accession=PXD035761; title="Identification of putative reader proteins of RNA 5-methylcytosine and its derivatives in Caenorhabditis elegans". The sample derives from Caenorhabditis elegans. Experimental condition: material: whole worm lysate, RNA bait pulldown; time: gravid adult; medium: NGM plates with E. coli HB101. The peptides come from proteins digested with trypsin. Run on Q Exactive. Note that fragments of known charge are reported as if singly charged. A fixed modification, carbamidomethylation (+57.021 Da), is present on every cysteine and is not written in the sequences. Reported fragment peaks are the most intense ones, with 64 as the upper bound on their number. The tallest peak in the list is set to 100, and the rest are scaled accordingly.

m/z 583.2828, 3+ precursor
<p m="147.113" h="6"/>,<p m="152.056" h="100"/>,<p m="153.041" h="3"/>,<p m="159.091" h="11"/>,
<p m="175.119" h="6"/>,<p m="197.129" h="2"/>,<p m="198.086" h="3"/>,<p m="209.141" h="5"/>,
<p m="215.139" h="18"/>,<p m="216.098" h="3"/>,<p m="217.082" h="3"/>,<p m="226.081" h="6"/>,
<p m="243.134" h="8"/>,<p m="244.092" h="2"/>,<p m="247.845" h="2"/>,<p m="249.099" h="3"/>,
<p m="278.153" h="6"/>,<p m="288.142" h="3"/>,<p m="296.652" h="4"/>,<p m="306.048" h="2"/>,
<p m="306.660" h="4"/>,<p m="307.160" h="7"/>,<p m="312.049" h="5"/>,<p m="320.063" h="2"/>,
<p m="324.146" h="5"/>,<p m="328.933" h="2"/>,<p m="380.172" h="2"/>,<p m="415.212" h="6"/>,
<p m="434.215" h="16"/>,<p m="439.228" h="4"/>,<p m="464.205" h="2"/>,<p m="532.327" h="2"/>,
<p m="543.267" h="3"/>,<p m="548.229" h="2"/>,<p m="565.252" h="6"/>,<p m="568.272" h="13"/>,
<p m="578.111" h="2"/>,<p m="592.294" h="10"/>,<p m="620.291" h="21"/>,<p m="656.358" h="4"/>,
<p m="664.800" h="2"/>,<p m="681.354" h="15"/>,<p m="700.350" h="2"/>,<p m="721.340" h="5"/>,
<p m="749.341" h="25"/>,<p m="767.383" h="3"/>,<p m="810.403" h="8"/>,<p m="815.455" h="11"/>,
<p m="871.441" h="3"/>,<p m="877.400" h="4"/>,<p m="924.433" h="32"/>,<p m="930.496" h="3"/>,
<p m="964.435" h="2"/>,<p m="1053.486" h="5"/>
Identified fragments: 147.113 = y1; 159.091 = immonium W; 278.153 = y2; 415.212 = y3; 434.215 = b3; 543.267 = y4; 620.291 = b4; 656.358 = y5; 721.340 = a5; 749.341 = b5; 767.383 = y6-NH3; 871.441 = y7; 877.400 = b6; 964.435 = b7
Top candidate: RYNWEQSQLQHMK, probability 99%
PTMs: none
Mass error: +0.3 ppm
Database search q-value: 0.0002